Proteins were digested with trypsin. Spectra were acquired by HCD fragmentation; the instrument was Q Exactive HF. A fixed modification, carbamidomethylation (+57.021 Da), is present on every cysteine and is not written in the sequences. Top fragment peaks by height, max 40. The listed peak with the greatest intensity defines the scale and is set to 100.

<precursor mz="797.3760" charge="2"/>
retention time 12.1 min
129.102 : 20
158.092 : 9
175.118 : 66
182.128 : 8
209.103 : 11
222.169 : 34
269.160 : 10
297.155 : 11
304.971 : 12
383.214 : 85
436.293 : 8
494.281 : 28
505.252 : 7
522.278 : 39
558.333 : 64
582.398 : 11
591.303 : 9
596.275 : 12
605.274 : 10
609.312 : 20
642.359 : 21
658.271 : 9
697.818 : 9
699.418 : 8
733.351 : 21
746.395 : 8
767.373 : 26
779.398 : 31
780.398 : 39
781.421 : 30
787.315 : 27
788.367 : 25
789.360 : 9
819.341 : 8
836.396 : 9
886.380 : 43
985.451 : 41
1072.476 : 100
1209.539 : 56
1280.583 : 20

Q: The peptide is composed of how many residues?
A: A total of 14 residues.

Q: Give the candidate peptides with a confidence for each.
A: KANAHSVVECDHAR
Conf.: confident, 99%

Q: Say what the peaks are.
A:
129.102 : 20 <unassigned>
158.092 : 9 <y1-NH3>
175.118 : 66 <y1>
182.128 : 8 <b2-H2O>
209.103 : 11 <internal-AH>
222.169 : 34 <unassigned>
269.160 : 10 <unassigned>
297.155 : 11 <b3-NH3>
304.971 : 12 <unassigned>
383.214 : 85 <y3>
436.293 : 8 <unassigned>
494.281 : 28 <a5>
505.252 : 7 <b5-NH3>
522.278 : 39 <b5>
558.333 : 64 <unassigned>
582.398 : 11 <unassigned>
591.303 : 9 <b6-H2O>
596.275 : 12 <y10-H2O++>
605.274 : 10 <y10++>
609.312 : 20 <b6>
642.359 : 21 <unassigned>
658.271 : 9 <y5>
697.818 : 9 <y12++>
699.418 : 8 <unassigned>
733.351 : 21 <unassigned>
746.395 : 8 <unassigned>
767.373 : 26 <unassigned>
779.398 : 31 <unassigned>
780.398 : 39 <unassigned>
781.421 : 30 <unassigned>
787.315 : 27 <y6>
788.367 : 25 <parent-H2O++>
789.360 : 9 <unassigned>
819.341 : 8 <unassigned>
836.396 : 9 <unassigned>
886.380 : 43 <y7>
985.451 : 41 <y8>
1072.476 : 100 <y9>
1209.539 : 56 <y10>
1280.583 : 20 <y11>

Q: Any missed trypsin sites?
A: missed=1; after K1.

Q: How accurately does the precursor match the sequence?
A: Calculated m/z 797.3812 implies an error of -6.5 ppm.

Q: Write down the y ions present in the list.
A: y1, y3, y5, y6, y7, y8, y9, y10, y11 and y12.

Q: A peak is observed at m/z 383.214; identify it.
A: The signal at m/z 383.214 is annotated y3: the last 3 residues (HAR), charge 1+.